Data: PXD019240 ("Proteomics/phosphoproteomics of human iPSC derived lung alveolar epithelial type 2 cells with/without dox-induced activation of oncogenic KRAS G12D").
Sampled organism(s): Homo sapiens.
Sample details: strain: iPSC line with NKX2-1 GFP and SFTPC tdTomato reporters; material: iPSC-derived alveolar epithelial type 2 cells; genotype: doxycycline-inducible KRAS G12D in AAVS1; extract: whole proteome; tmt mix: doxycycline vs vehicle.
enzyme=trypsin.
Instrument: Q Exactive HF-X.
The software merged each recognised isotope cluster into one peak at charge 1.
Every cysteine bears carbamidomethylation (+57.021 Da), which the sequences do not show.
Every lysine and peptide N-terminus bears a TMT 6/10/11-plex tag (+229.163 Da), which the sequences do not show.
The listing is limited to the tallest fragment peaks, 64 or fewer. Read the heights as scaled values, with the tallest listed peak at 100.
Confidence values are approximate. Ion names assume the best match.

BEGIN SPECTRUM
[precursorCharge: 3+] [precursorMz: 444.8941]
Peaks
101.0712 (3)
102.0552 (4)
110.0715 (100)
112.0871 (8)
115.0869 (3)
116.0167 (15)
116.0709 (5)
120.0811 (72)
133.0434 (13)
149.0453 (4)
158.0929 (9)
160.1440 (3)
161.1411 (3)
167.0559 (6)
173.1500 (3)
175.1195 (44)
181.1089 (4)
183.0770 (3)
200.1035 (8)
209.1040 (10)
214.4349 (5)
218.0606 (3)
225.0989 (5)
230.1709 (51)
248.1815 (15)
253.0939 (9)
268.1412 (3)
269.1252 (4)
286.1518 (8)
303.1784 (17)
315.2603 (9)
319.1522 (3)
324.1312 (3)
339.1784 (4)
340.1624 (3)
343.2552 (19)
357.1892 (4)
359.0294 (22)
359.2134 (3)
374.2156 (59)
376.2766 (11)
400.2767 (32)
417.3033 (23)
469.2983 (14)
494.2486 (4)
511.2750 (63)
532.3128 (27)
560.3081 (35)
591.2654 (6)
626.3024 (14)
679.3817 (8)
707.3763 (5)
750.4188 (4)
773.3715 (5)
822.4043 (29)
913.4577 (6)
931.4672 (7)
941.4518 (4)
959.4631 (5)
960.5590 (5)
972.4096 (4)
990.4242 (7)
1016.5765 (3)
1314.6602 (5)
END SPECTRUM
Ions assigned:
mz,ion
101.0712,immonium Q
110.0715,immonium H
112.0871,immonium R-NH3
120.0811,immonium F
133.0434,immonium C(cam)
158.0929,y1-NH3
175.1195,y1
181.1089,internal HA-CO
200.1035,internal AQ
209.1040,internal HA
218.0606,internal GC
225.0989,internal DH-CO
230.1709,intact tag
253.0939,internal DH
286.1518,y2-NH3
303.1784,y2
315.2603,a1
324.1312,internal DHA
343.2552,b1
357.1892,y3-NH3
374.2156,y3
400.2767,b2
494.2486,y4-NH3
511.2750,y4
532.3128,a3
560.3081,b3
626.3024,y5
679.3817,a4
707.3763,b4
773.3715,y6
822.4043,b5
931.4672,a6
941.4518,b6-H2O
959.4631,b6
972.4096,y8-H2O
990.4242,y8
Best candidate: LGCFDHAQR
Match probability: 99%
Next best: n/a
Mods: only the fixed ones; Formula: C54[13C]4H90N17[15N]O16S; Calculated monoisotopic mass: 1331.6607 Da; Cleavages seen: 8 of 8; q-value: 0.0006; Source protein: (E3-independent) E2 ubiquitin-conjugating enzyme (UBE2O, Q9C0C9); Position in protein: 339-347; Protein's organism: Homo sapiens; Observed mass: 1331.660 Da; Stretches of unproven order: none